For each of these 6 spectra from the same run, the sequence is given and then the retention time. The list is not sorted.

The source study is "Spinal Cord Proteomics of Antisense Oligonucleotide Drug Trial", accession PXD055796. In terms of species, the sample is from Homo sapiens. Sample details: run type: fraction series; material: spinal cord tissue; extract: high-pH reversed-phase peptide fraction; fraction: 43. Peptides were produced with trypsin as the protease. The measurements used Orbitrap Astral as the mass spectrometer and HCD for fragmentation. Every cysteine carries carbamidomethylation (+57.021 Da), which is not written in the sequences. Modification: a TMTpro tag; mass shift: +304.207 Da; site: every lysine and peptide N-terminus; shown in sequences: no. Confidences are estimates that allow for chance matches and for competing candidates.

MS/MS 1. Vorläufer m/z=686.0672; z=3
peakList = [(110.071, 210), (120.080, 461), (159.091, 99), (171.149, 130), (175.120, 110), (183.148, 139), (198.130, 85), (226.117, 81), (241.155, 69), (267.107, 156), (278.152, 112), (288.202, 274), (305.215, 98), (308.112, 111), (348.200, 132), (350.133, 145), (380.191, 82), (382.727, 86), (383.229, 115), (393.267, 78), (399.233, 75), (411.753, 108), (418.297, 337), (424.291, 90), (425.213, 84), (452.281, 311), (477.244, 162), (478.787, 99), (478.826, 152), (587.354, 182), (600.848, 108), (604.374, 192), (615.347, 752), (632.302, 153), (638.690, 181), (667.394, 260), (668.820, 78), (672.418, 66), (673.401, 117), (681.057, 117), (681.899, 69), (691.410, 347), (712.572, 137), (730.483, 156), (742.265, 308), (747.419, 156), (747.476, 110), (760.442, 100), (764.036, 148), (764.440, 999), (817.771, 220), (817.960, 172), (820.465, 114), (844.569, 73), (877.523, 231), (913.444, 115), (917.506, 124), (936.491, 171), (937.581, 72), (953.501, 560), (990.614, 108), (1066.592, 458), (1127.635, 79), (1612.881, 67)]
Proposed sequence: IWSFDLLLPLHELR, probability 99%
Peaks accounted for: 175.120 -> y1, 288.202 -> y2, 667.394 -> y5, 764.440 -> y6, 382.727 -> y6^2+, 877.523 -> y7, 990.614 -> y8, 418.297 -> b1, 604.374 -> b2, 691.410 -> b3, 953.501 -> b5, 1066.592 -> b6, 820.465 -> b11^2+, 399.233 -> y3-18, 747.419 -> y6-17, 600.848 -> y10-18^2+, 673.401 -> b3-18, 267.107 -> internal HE, 348.200 -> internal PLH, 350.133 -> internal SFD, 380.191 -> internal LHE, 477.244 -> internal PLHE, 110.071 -> imm. H, 120.080 -> imm. F, 159.091 -> imm. W, 305.215 -> cleaved tag
RT: 16.0 min

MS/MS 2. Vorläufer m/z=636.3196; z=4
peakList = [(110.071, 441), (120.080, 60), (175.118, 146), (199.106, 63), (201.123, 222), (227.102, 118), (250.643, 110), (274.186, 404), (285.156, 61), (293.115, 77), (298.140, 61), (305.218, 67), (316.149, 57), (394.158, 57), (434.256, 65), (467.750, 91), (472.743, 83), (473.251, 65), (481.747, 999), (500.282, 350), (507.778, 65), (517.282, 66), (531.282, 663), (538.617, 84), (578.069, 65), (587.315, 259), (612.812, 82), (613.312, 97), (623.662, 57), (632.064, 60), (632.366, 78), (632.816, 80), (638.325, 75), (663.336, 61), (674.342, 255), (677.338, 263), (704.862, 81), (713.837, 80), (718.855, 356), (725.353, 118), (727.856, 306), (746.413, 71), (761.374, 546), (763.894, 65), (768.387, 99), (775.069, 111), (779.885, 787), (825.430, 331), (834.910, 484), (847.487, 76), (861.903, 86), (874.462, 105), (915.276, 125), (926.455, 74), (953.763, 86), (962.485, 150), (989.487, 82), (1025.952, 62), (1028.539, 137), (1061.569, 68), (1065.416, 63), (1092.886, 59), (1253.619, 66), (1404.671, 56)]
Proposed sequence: EVYEHVYETVDISSSPEVR, probability 99%
Peaks accounted for: 175.118 -> y1, 274.186 -> y2, 500.282 -> y4, 250.643 -> y4^2+, 587.315 -> y5, 674.342 -> y6, 761.374 -> y7, 874.462 -> y8, 989.487 -> y9, 434.256 -> b1, 825.430 -> b4, 962.485 -> b5, 481.747 -> b5^2+, 1061.569 -> b6, 531.282 -> b6^2+, 612.812 -> b7^2+, 677.338 -> b8^2+, 727.856 -> b9^2+, 834.910 -> b11^2+, 285.156 -> y5-18^2+, 472.743 -> b5-18^2+, 718.855 -> b9-18^2+, 768.387 -> b10-18^2+, 632.064 -> precursor-17^4+, 199.106 -> internal PE-28, 201.123 -> internal TV, 227.102 -> internal PE, 293.115 -> internal YE, 298.140 -> internal TVD-18, 316.149 -> internal TVD, 394.158 -> internal YET, 110.071 -> imm. H, 613.312 -> b7^2+ isotope
RT: 7.7 min

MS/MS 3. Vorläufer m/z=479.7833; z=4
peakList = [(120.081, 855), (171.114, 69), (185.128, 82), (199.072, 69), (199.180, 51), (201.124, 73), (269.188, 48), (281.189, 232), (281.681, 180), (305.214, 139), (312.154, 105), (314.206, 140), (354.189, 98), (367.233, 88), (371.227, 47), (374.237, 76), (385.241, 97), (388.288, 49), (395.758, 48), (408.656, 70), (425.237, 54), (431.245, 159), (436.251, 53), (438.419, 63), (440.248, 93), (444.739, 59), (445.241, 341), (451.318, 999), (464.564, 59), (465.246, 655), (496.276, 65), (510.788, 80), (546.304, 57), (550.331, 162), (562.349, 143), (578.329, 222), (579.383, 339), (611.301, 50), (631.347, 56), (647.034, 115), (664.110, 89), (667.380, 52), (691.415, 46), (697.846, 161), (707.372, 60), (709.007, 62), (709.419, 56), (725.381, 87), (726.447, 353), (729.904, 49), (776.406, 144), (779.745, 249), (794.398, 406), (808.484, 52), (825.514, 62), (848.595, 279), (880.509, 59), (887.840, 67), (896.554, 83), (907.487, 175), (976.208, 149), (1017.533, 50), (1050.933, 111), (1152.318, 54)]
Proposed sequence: CIESLIAVFQK, probability 99%
Peaks accounted for: 451.318 -> y1, 579.383 -> y2, 726.447 -> y3, 825.514 -> y4, 896.554 -> y5, 465.246 -> b1, 578.329 -> b2, 707.372 -> b3, 794.398 -> b4, 907.487 -> b5, 562.349 -> y2-17, 281.681 -> y2-17^2+, 709.419 -> y3-17, 808.484 -> y4-17, 550.331 -> a2, 171.114 -> internal AV, 185.128 -> internal IA, 201.124 -> internal SL, 314.206 -> internal SLI, 120.081 -> imm. F, 305.214 -> cleaved tag
RT: 14.6 min

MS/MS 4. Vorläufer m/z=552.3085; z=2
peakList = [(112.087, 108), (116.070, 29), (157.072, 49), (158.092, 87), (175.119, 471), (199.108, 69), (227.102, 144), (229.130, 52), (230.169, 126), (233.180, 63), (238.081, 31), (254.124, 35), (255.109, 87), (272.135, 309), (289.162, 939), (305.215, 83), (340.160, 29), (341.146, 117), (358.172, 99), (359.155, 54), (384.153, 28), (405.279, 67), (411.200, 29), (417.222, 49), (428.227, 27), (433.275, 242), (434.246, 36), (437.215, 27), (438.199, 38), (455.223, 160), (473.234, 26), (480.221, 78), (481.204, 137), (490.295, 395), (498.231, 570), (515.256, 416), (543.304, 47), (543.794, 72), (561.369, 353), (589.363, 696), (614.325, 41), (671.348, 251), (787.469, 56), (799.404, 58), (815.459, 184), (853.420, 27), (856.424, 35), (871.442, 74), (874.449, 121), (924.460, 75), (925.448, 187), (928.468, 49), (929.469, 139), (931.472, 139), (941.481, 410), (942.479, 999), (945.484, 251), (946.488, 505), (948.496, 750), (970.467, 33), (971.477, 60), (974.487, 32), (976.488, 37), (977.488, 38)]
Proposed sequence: QGVPENR, probability 95%
Peaks accounted for: 175.119 -> y1, 289.162 -> y2, 515.256 -> y4, 614.325 -> y5, 671.348 -> y6, 433.275 -> b1, 490.295 -> b2, 589.363 -> b3, 815.459 -> b5, 158.092 -> y1-17, 272.135 -> y2-17, 498.231 -> y4-17, 405.279 -> a1, 561.369 -> a3, 787.469 -> a5, 543.304 -> precursor-18^2+, 543.794 -> precursor-17^2+, 199.108 -> internal PE-28, 227.102 -> internal PE, 341.146 -> internal PEN, 112.087 -> imm. R-17, 305.215 -> cleaved tag
RT: 1.5 min

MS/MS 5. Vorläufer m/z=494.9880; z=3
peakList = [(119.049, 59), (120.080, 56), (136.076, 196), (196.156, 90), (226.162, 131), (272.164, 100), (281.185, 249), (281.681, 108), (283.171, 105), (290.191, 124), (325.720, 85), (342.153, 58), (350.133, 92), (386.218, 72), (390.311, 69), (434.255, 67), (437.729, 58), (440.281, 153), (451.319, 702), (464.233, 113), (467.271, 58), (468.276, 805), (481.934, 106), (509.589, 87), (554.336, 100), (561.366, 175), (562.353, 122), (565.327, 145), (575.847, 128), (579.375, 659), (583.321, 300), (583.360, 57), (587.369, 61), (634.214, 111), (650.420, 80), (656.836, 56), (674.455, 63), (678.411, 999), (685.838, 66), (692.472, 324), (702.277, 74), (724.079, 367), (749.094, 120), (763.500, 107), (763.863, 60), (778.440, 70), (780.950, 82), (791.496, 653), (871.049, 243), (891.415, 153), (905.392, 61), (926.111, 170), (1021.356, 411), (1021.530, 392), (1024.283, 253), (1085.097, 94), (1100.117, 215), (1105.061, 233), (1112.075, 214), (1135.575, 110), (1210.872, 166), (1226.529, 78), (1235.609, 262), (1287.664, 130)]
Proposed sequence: YPLLLQK, probability 95%
Peaks accounted for: 451.319 -> y1, 226.162 -> y1^2+, 579.375 -> y2, 290.191 -> y2^2+, 468.276 -> b1, 565.327 -> b2, 678.411 -> b3, 791.496 -> b4, 561.366 -> y2-18, 562.353 -> y2-17, 281.681 -> y2-17^2+, 440.281 -> a1, 650.420 -> a3, 763.500 -> a4, 136.076 -> imm. Y
RT: 9.8 min

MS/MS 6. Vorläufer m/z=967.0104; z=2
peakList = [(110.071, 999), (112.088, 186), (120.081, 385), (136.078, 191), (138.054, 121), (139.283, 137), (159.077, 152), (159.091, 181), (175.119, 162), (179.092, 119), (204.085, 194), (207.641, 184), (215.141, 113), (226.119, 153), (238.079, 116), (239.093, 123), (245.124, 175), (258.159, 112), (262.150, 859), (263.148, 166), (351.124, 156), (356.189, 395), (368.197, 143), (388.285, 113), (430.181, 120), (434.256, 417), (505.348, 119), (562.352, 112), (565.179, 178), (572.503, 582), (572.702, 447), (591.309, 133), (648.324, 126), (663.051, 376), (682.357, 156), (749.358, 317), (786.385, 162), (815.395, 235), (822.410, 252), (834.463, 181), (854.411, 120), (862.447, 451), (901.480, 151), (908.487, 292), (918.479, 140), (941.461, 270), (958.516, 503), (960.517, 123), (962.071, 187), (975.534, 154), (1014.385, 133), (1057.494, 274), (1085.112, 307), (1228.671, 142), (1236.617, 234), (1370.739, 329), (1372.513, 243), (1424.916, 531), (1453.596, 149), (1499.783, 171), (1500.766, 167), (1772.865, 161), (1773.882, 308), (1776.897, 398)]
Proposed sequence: EEGELIGPVGTGLDSR, probability 99%
Peaks accounted for: 175.119 -> y1, 262.150 -> y2, 648.324 -> y6, 901.480 -> y9, 1370.739 -> y14, 1499.783 -> y15, 434.256 -> b1, 749.358 -> b4, 862.447 -> b5, 975.534 -> b6, 1228.671 -> b9, 245.124 -> y2-17, 941.461 -> y10-17, 958.516 -> precursor-17^2+, 112.088 -> imm. R-17
RT: 7.7 min